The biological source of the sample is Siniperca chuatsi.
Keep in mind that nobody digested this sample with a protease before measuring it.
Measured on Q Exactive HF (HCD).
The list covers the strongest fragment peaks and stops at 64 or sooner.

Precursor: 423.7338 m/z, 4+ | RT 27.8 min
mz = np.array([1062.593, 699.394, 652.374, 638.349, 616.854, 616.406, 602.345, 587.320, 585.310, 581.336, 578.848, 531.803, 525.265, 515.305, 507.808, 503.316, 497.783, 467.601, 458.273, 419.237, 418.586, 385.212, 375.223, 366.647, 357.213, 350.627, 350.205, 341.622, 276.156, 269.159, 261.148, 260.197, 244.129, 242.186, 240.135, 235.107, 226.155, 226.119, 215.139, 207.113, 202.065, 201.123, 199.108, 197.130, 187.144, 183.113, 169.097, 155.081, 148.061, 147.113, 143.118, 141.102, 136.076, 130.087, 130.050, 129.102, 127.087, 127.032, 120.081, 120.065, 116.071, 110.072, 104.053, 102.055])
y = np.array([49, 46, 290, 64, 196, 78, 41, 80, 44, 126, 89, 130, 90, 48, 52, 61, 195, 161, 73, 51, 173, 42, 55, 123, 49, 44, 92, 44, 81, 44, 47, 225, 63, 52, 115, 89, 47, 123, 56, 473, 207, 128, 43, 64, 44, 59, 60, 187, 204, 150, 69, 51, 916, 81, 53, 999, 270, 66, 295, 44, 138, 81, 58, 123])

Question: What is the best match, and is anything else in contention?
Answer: AYGPAAVYLRKPEKE
ID confidence: near certain

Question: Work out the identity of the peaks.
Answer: 148.061 y1; 276.156 y2; 531.803 y8++; 581.336 y9++; 616.854 y10++; 652.374 y11++; 467.601 y12+++; 235.107 b2; 130.050 y1-H2O; 385.212 y6-NH3++; 587.320 b11-NH3++; 207.113 a2; 419.237 p-H2O++++; 226.119 int. GPA; 240.135 int. PAA; 102.055 imm E; 136.076 imm Y